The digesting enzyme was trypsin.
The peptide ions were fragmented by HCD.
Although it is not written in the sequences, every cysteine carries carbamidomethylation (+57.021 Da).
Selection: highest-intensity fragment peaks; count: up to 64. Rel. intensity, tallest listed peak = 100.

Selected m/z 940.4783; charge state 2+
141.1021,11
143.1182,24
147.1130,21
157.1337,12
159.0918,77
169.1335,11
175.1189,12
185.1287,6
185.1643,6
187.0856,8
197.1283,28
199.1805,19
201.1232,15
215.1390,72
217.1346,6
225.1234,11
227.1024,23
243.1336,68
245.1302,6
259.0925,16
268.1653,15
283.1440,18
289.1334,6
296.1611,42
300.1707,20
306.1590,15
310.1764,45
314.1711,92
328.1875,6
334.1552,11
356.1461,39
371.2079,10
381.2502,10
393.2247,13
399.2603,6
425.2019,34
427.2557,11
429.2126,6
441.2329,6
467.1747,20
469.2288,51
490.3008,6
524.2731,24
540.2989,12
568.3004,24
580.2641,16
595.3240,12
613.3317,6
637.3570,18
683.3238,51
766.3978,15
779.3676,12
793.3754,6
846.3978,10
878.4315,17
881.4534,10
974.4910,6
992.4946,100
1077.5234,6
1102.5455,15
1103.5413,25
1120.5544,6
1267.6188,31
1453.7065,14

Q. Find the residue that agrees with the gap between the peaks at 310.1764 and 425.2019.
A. A residue mass of 115.0269, that of aspartate (D), matches the observed gap of 115.0255.

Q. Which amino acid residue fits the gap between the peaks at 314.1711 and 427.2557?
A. A difference of 113.0846 is observed; it matches leucine or isoleucine (L/I), residue mass 113.0841.

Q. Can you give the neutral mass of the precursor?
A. Multiplying (m/z − 1.00728) by 2 gives a neutral mass of 1878.942 Da.

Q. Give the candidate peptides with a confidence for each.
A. EIALWFQPEELVDYK, 99%

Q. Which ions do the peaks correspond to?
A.
  992.4946 y8
  314.1711 b3
  159.0918 Imm-W
  215.1390 a2
  243.1336 b2
  469.2288 internal PEEL
  683.3238 internal PEELVD
  310.1764 y2
  296.1611 b3-H2O
  356.1461 internal PEE
  425.2019 y3
  1267.6188 y10
  568.3004 internal PEELV
  524.2731 y4
  227.1024 internal PE
  147.1130 y1
  300.1707 internal LW
  637.3570 y5
  259.0925 internal EE
  306.1590 internal WF-CO
  1102.5455 y9-H2O
  766.3978 y6
  1453.7065 y11
  595.3240 b5-H2O
  157.1337 internal IA-CO
  225.1234 b2-H2O
  334.1552 internal WF
  427.2557 b4
  371.2079 internal ALW
  185.1287 internal IA
  613.3317 b5
  1120.5544 y9
  328.1875 internal LVD
  974.4910 y8-H2O
  399.2603 a4

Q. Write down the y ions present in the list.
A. y1, y2, y3, y4, y5, y6, y8, y9, y10 and y11.